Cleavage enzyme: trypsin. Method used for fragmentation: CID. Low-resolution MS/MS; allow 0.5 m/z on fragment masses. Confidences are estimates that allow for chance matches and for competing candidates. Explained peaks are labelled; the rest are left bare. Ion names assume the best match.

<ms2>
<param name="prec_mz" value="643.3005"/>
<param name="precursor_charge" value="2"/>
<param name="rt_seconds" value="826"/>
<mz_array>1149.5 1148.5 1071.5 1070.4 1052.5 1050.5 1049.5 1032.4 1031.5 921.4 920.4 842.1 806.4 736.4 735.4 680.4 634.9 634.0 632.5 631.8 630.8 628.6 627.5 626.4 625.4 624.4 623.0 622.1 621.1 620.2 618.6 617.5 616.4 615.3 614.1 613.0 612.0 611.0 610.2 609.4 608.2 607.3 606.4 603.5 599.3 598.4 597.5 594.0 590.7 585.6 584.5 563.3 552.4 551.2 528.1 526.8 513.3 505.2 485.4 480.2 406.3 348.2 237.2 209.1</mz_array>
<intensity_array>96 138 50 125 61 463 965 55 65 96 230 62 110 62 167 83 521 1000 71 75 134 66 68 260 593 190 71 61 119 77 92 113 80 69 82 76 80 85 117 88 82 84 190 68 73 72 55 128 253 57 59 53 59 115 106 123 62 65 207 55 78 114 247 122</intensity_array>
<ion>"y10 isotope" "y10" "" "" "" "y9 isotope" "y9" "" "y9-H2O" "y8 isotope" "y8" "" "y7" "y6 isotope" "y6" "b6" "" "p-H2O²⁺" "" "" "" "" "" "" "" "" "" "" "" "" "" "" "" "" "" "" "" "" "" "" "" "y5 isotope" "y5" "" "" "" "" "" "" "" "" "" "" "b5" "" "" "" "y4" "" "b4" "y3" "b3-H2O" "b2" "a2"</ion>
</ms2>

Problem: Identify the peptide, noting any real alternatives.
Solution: HVENAETVC[Carbamidomethyl]AR (almost certain, 99%)

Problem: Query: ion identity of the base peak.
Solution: Ion p-H2O²⁺ is the peak at m/z 634.0: the whole peptide after loss of water.

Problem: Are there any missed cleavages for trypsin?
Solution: None present.